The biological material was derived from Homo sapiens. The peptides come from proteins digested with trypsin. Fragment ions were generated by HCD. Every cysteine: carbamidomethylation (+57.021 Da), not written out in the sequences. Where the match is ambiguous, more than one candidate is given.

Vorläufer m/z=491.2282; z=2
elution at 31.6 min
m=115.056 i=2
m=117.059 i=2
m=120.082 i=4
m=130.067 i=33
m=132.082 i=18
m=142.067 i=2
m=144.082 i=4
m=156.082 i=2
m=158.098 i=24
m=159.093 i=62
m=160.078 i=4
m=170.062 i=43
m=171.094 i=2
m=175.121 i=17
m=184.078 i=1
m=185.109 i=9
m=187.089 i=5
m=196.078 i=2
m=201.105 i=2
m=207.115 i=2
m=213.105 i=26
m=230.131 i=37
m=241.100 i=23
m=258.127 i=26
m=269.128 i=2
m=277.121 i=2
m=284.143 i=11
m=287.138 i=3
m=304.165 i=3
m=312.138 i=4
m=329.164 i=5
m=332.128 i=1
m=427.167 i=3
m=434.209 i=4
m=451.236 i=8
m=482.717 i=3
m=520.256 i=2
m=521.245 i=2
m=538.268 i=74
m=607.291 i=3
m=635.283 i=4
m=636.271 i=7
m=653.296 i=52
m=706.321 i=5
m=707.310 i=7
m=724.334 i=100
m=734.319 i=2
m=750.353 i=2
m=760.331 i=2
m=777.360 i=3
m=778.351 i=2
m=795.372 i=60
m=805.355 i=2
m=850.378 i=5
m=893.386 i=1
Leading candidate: WAAN(deam)SFER
Estimated probability: 99%
Molecular formula: C44H60N12O14; Theoretical neutral mass: 980.4352 Da; Bonds covered: 7 of 7; Protein match: Leucine carboxyl methyltransferase 1 (LCMT1, Q9UIC8); Location: 215-222; Residues the ladder does not order: none
Annotated peaks:
* 175.121 = y1 +R
* 304.165 = y2 +E
* 451.236 = y3 +F
* 538.268 = y4 +S
* 653.296 = y5 +N(deam)
* 724.334 = y6 +A
* 795.372 = y7 +A
* 258.127 = b2 +WA
* 329.164 = b3 +A
* 287.138 = y2-NH3
* 434.209 = y3-NH3
* 520.256 = y4-H2O
* 521.245 = y4-NH3
* 635.283 = y5-H2O
* 636.271 = y5-NH3
* 706.321 = y6-H2O
* 707.310 = y6-NH3
* 777.360 = y7-H2O
* 778.351 = y7-NH3
* 427.167 = b4-NH3
* 230.131 = a2
* 482.717 = prec-NH3²⁺
* 277.121 = FE internal
* 120.082 = Imm-F
* 159.093 = Imm-W